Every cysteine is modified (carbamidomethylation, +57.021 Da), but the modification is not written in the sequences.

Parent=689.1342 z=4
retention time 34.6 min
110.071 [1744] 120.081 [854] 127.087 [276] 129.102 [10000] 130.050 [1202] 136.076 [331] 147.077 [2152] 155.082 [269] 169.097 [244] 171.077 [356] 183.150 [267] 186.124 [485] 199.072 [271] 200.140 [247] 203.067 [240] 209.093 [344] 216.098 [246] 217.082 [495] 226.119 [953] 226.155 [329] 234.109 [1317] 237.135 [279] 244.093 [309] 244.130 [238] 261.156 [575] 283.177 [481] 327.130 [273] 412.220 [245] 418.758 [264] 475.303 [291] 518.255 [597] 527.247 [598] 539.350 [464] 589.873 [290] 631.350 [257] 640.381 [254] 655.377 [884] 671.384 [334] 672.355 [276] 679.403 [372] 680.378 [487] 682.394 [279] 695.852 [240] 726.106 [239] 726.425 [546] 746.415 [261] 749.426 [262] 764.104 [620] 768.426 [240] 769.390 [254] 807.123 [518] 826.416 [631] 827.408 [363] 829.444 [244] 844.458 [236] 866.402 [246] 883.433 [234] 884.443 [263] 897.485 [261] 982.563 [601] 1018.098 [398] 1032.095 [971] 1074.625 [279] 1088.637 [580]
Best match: HSKRTLLIKTVETRDGQVINETSQ, very likely
Modified residues: none; Mass error: +8.9 ppm; Backbone bonds with an ion: 11 of 23; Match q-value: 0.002; Source protein: Vimentin (VIM, P08670); Location: 437-460; Precursor neutral mass: 2752.508 Da; Residues whose order the peaks leave open: H1-L7, V11-Q17
Peak assignments:
immonium H 110.07
y1-NH3 130.05
y1 147.08
y2-H2O 216.10
y2-NH3 217.08
y2 234.11
b7^2 418.76
b8^2 475.30
b9^2 539.35
b10^2 589.87
b17^3 655.38
b20^3 764.10
b21^3 807.12
b17^2 982.56
b18^2 1032.10
b19^2 1088.64

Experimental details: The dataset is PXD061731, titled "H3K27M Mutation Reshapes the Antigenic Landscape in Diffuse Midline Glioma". Sample origin: Homo sapiens. The sample: strain: BT245; material: cells; genotype: H3K27M knockout (mutant H3F3A allele disrupted); health: diffuse midline glioma, H3K27-altered; treatment: untreated; medium: tumour stem medium; extract: HLA class I immunoprecipitation (W6/32). The workflow contained no protease digestion step. The peptide ions were fragmented by HCD; the mass spectrometer was Orbitrap Exploris 480.